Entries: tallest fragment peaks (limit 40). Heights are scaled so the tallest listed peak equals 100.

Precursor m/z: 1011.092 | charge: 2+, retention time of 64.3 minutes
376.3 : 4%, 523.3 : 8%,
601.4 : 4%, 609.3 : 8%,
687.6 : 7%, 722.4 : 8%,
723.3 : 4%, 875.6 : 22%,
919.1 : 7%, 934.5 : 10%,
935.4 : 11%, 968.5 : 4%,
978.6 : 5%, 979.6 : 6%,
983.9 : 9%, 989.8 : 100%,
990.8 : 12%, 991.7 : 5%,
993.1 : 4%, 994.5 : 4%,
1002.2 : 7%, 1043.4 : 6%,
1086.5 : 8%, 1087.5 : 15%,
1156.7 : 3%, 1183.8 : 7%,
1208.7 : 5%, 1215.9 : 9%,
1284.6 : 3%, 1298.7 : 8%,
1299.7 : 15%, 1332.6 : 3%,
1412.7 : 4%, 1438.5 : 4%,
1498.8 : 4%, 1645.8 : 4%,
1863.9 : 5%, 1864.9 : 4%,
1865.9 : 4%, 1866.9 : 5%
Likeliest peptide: [Acetyl]-AASPSK[TMT6plex]TEIQTIFK[TMT6plex] (99%)
Mods: acetylation on the N-terminus, a TMT 6/10/11-plex tag on K6 and a TMT 6/10/11-plex tag on K14; Chemical formula: C86[13C]8H155N19[15N]2O27; Calculated monoisotopic mass: 2020.1610 Da; Matched intensity: 22%; Bond coverage: 8 of 13; Measured neutral mass: 2020.169 Da
Peak identities:
376.3  y1
523.3  y2
875.6  y11++
919.1  y12++
978.6  y6
1002.2  p-H2O++
1043.4  b8
1156.7  b9
1208.7  y8
1284.6  b10
1498.8  b12
1645.8  b13

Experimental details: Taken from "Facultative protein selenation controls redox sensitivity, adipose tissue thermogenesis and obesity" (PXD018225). This sample is of Mus musculus origin. Digestion: trypsin. Acquisition: CID on LTQ Orbitrap Velos. Fragment m/z values are accurate only to about 0.5.